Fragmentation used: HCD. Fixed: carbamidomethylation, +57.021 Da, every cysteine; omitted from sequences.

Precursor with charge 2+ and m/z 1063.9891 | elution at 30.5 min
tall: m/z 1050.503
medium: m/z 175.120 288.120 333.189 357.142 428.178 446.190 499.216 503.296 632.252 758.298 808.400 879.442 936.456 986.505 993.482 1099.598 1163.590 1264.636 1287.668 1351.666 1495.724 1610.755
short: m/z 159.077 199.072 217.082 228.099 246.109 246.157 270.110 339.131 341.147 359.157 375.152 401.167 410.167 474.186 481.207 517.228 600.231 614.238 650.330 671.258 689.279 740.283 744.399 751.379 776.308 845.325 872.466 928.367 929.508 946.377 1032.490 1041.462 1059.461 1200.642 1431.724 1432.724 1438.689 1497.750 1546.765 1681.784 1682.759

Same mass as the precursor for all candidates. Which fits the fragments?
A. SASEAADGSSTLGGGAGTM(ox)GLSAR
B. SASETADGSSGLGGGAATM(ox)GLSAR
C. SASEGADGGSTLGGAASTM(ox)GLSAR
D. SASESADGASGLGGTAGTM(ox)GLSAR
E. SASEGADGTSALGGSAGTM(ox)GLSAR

(A)
Totals of matched b and y ions: 26 for A, 9 for B, 9 for C, 14 for D and 14 for E.

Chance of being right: 0.99
Peaks accounted for:
- b2, 159.077
- y1, 175.120
- int. SE-H2O, 199.072
- int. SE, 217.082
- b3-H2O, 228.099
- b3, 246.109
- y2, 246.157
- int. ASE-H2O, 270.110
- int. ASE, 288.120
- y3, 333.189
- b4-H2O, 357.142
- int. ASEA, 359.157
- b4, 375.152
- b5-H2O, 428.178
- b5, 446.190
- b6-H2O, 499.216
- y5, 503.296
- b6, 517.228
- b7-H2O, 614.238
- b7, 632.252
- y6, 650.330
- b8, 689.279
- y8-CH4SO, 744.399
- y7, 751.379
- b9-H2O, 758.298
- b9, 776.308
- y8, 808.400
- b10-H2O, 845.325
- y10-CH4SO, 872.466
- y9, 879.442
- y10, 936.456
- b11-H2O, 946.377
- y12-CH4SO, 986.505
- y11, 993.482
- y12-H2O, 1032.490
- y12, 1050.503
- b12-H2O, 1059.461
- y13, 1163.590
- y14-CH4SO, 1200.642
- y14, 1264.636
- y15-CH4SO, 1287.668
- y15, 1351.666
- y17-CH4SO, 1431.724
- y17-CH4SO M+1, 1432.724
- y16, 1438.689
- y17, 1495.724
- y18, 1610.755
- y19, 1681.784